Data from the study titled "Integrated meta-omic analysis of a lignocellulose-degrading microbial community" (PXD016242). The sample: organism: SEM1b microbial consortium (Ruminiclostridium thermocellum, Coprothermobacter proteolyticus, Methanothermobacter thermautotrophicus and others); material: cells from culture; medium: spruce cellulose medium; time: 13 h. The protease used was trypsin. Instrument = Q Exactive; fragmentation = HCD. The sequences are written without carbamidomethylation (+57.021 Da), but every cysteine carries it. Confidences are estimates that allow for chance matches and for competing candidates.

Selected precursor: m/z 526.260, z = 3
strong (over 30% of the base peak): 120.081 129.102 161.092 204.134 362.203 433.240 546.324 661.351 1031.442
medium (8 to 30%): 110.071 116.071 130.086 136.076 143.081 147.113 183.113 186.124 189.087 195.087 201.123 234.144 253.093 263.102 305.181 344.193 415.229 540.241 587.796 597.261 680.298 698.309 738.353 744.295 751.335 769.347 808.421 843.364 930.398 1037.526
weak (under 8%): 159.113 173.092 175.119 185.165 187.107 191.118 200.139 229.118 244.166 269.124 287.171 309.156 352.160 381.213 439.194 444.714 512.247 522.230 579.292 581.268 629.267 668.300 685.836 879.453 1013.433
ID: TSVDHGTAFDIAGTGK
Probability correct: 0.99
Modified residues: none
Elemental formula: C67H105N19O25
Explained intensity: 83%
Backbone bonds with an ion: 14 of 15
Protein match: 4-hydroxythreonine-4-phosphate dehydrogenase (Cthe_0928, A3DDY3)
Position in protein: 296-311
Species: Acetivibrio thermocellus
Order not shown by the fragments: V3-D4
Peak labels: imm. H at 110.07 | imm. F at 120.08 | y1-H2O+ at 129.10 | y1-NH3+ at 130.09 | y1+ at 147.11 | a2+ at 161.09 | y4-NH3++ at 173.09 | y2-H2O+ at 186.12 | y2-NH3+ at 187.11 | b2+ at 189.09 | internal HG at 195.09 | internal DI-CO at 201.12 | y2+ at 204.13 | internal DI at 229.12 | internal DH at 253.09 | internal FD at 263.10 | y3-H2O+ at 287.17 | y3+ at 305.18 | y4-H2O+ at 344.19 | internal VDH at 352.16 | y4+ at 362.20 | y5-H2O+ at 415.23 | y5+ at 433.24 | internal SVDH at 439.19 | a5+ at 512.25 | b5-H2O+ at 522.23 | b5+ at 540.24 | y6+ at 546.32 | y12++ at 587.80 | b6+ at 597.26 | y7+ at 661.35 | b7-H2O+ at 680.30 | y14-H2O++ at 685.84 | b7+ at 698.31 | y15++ at 738.35 | b8-H2O+ at 751.34 | b8+ at 769.35 | y8+ at 808.42 | y9+ at 879.45 | b10-H2O+ at 1013.43 | b10+ at 1031.44 | y11+ at 1037.53